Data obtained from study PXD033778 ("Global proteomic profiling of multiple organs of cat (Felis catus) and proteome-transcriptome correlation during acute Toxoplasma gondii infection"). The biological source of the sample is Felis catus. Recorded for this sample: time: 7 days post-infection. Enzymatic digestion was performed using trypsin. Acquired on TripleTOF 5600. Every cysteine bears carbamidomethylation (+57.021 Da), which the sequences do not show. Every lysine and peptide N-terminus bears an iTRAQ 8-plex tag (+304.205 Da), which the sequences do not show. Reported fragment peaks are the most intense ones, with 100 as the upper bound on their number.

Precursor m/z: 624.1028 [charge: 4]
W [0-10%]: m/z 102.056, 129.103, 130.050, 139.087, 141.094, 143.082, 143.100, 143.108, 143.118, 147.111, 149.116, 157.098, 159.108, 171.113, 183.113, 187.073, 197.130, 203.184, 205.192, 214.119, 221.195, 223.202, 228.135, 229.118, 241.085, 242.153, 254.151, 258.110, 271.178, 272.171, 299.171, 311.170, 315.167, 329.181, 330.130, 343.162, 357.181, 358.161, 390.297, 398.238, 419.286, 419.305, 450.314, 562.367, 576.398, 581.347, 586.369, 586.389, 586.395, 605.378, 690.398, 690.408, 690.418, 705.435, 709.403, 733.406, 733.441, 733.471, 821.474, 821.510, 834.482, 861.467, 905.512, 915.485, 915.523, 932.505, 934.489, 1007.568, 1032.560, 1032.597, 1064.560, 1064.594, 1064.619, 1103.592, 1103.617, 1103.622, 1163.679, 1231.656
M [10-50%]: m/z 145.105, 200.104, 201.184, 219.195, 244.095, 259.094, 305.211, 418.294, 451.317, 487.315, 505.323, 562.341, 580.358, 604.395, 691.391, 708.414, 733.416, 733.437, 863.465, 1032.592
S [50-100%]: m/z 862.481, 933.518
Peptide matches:
1. LSVEEAVAAGVVGGEIQEK (prob. 99%)
PTMs: only the fixed ones
Molecular formula: C95[13C]14H185N27[15N]2O36
Monoisotopic mass: 2492.3947 Da
Precursor error: -5.1 ppm
Cleavages seen: 15 of 18
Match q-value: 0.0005
Source protein: Epiplakin 1 (EPPK1, A0ABI7VST6)
Neutral mass: 2492.382 Da
Residues whose order the peaks leave open: A9-V11, G14-E15
Marked peaks: 451.317 -> y1, 580.358 -> y2, 708.414 -> y3, 821.510 -> y4, 1007.568 -> y6, 1064.594 -> y7, 1163.679 -> y8, 418.294 -> b1, 505.323 -> b2, 604.395 -> b3, 733.441 -> b4, 862.481 -> b5, 933.518 -> b6, 1032.592 -> b7, 1103.622 -> b8, 562.341 -> y2-H2O, 690.408 -> y3-H2O, 691.391 -> y3-NH3, 487.315 -> b2-H2O, 586.389 -> b3-H2O, 915.523 -> b6-H2O, 390.297 -> a1, 576.398 -> a3, 834.482 -> a5, 129.103 -> internal-GV-CO, 143.082 -> internal-AA, 143.118 -> internal-AV-CO, 157.098 -> internal-GV, 171.113 -> internal-AV, 187.073 -> internal-GE, 200.104 -> internal-AAG, 214.119 -> internal-VGG, 228.135 -> internal-AGV, 229.118 -> internal-VE, 244.095 -> internal-GGE, 258.110 -> internal-QE, 259.094 -> internal-EE, 299.171 -> internal-VAAG, 330.130 -> internal-EEA, 343.162 -> internal-VGGE, 358.161 -> internal-VEE, 102.056 -> imm. E, 305.211 -> tag ion